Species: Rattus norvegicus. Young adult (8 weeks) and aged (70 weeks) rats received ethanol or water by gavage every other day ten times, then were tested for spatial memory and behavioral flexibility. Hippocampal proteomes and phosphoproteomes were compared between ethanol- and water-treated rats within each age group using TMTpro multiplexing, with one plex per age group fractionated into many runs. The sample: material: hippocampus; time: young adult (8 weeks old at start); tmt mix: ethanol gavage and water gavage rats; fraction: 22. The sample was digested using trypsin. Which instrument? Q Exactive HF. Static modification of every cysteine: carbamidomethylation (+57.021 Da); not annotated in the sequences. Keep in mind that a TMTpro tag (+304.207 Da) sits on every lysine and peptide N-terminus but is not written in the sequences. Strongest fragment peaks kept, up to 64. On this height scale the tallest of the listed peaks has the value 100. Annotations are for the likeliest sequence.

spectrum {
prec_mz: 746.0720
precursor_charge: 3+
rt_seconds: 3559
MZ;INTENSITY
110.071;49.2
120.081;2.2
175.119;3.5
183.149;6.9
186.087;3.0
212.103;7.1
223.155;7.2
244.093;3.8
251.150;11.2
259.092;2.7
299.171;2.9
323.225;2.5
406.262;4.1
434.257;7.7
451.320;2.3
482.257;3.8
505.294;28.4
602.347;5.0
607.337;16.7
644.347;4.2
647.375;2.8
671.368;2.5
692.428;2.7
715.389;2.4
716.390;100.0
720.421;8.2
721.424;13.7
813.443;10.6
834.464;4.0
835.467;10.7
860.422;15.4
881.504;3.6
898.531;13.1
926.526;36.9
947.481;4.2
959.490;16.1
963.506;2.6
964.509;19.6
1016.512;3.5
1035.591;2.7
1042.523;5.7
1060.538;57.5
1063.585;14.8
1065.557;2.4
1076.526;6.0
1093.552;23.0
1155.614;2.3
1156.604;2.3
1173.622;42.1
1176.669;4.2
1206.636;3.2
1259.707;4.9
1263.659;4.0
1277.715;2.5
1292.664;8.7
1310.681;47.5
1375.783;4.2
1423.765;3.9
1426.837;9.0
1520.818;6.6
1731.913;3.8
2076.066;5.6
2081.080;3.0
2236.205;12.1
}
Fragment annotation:
175.12  y1 +R
644.35  y6
860.42  y8 +DT
959.49  y9 +V
1060.54  y10 +T
1173.62  y11 +L
1310.68  y12 +H
1423.77  y13 +I
1520.82  y14 +P
1731.91  y16 +PN
434.26  b1 +E
505.29  b2 +A
602.35  b3 +P
716.39  b4 +N
813.44  b5 +P
926.53  b6 +I
1063.59  b7 +H
1176.67  b8 +L
1277.72  b9 +T
1042.52  y10-H2O
1155.61  y11-H2O
1156.60  y11-NH3
1292.66  y12-H2O
1259.71  b9-H2O
406.26  a1
898.53  a6
1035.59  a7
2236.21  p
212.10  internal PN
223.16  internal IH-CO
251.15  internal IH
299.17  internal GLQ
110.07  imm H
Plausible peptides:
* EAPNPIHLTVDTGLQNGR	0.99
PTMs: only the fixed ones | Monoisotopic mass: 2235.1932 Da | Bond coverage: 12 of 17 | Residues whose order the peaks leave open: D11-T12, G13-G17